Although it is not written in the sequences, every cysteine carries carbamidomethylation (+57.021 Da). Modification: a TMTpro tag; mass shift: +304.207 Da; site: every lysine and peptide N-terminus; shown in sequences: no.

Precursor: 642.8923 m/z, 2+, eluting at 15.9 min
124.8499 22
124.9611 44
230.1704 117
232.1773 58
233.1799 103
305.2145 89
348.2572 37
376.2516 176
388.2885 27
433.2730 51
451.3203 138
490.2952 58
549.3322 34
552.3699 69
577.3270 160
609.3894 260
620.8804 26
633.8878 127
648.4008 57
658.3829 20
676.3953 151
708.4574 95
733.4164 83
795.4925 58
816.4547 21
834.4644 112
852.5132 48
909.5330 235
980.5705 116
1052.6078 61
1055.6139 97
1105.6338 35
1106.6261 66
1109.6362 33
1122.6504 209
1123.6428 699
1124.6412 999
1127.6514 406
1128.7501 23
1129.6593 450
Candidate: AGGSVGTK [firm, 99%]
PTMs: only the fixed ones
Calculated mass: 1283.7694 Da
Error: +0.5 ppm
Matched intensity: 37%
Bond coverage: 7 of 7
Taxon: Mus musculus
Identified fragments: 451.3203 = y1+ | 552.3699 = y2+ | 609.3894 = y3+ | 708.4574 = y4+ | 795.4925 = y5+ | 852.5132 = y6+ | 909.5330 = y7+ | 376.2516 = b1+ | 433.2730 = b2+ | 490.2952 = b3+ | 577.3270 = b4+ | 676.3953 = b5+ | 733.4164 = b6+ | 834.4644 = b7+ | 658.3829 = b5-H2O+ | 816.4547 = b7-H2O+ | 348.2572 = a1+ | 549.3322 = a4+ | 648.4008 = a5+ | 633.8878 = precursor-H2O++ | 305.2145 = whole tag

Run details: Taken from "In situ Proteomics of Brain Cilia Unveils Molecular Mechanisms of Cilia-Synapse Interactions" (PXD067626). The sample is from Mus musculus. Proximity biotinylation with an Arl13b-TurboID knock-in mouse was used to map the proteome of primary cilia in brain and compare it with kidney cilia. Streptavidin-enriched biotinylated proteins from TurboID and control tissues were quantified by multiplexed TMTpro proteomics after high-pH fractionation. Experimental condition: extract: streptavidin-enriched biotinylated proteins; fraction: fraction 7. Protease used: trypsin. Fragmentation: HCD.